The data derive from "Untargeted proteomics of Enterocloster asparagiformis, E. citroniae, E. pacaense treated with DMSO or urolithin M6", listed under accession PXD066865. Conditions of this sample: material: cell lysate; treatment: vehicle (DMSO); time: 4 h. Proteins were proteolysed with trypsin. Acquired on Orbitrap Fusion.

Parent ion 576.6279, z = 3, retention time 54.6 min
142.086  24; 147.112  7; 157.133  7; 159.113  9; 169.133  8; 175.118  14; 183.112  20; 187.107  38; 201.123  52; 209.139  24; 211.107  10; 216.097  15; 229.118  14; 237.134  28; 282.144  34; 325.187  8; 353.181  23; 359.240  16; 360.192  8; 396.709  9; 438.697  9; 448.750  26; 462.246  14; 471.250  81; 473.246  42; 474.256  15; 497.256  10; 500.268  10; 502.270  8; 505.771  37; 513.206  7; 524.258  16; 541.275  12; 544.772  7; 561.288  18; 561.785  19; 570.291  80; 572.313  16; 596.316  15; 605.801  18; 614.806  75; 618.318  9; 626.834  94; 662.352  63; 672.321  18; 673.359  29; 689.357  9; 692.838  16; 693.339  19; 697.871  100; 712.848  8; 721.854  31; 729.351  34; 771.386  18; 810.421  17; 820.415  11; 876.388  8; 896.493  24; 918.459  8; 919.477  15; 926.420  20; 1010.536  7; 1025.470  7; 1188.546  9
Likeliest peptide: K(cm)VVDPASYHTVPSNR (75%); or none of these (25%)
Observed mass: 1726.862 Da
Fragment ions:
m/z 159.11: a(1)
m/z 175.12: y(1)
m/z 396.71: y(7)-H2O++
m/z 473.25: y(4)
m/z 500.27: b(4)
m/z 572.31: y(5)
m/z 605.80: y(11)-H2O++
m/z 614.81: y(11)++
m/z 672.32: y(12)++
m/z 673.36: y(6)
m/z 712.85: y(13)-H2O++
m/z 721.85: y(13)++
m/z 771.39: y(14)++
m/z 810.42: y(7)
m/z 918.46: b(8)